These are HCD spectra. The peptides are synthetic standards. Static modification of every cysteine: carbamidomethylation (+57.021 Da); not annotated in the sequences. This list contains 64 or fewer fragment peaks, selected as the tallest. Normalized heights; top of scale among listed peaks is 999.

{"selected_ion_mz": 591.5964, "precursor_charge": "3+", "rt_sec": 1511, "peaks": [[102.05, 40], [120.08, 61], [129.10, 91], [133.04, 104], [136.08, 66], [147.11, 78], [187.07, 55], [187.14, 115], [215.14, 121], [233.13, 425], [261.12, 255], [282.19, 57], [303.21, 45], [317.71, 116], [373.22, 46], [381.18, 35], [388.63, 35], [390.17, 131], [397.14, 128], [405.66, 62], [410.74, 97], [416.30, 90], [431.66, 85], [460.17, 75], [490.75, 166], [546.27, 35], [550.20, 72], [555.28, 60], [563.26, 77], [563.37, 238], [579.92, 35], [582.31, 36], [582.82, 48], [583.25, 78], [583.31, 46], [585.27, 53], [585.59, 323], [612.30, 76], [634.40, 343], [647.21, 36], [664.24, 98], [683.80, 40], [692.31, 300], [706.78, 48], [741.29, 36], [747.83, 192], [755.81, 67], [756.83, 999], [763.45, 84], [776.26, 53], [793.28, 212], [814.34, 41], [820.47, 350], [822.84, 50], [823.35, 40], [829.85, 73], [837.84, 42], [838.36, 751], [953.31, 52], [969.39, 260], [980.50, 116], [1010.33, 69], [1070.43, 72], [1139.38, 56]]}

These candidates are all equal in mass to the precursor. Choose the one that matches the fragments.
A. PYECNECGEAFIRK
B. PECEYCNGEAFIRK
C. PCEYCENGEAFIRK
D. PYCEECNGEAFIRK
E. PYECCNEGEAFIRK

A; PYECNECGEAFIRK.

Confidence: confident
Ion assignments: 102.05 = imm E | 120.08 = imm F | 129.10 = y1-H2O+ | 133.04 = imm C(cam) | 136.08 = imm Y | 147.11 = y1+ | 187.07 = GE internal | 233.13 = a2+ | 261.12 = b2+ | 282.19 = y4++ | 303.21 = y2+ | 317.71 = y5++ | 373.22 = y6-H2O++ | 390.17 = b3+ | 410.74 = y7++ | 416.30 = y3+ | 490.75 = y8++ | 546.27 = y9-H2O++ | 550.20 = b4+ | 555.28 = y9++ | 563.37 = y4+ | 585.59 = precursor-H2O+++ | 612.30 = y10++ | 634.40 = y5+ | 647.21 = b5-NH3+ | 664.24 = b5+ | 683.80 = y11-NH3++ | 692.31 = y11++ | 747.83 = y12-H2O++ | 756.83 = y12++ | 763.45 = y6+ | 776.26 = b6-NH3+ | 793.28 = b6+ | 820.47 = y7+ | 829.85 = y13-NH3++ | 838.36 = y13++ | 953.31 = b7+ | 980.50 = y8+ | 1010.33 = b8+ | 1139.38 = b9+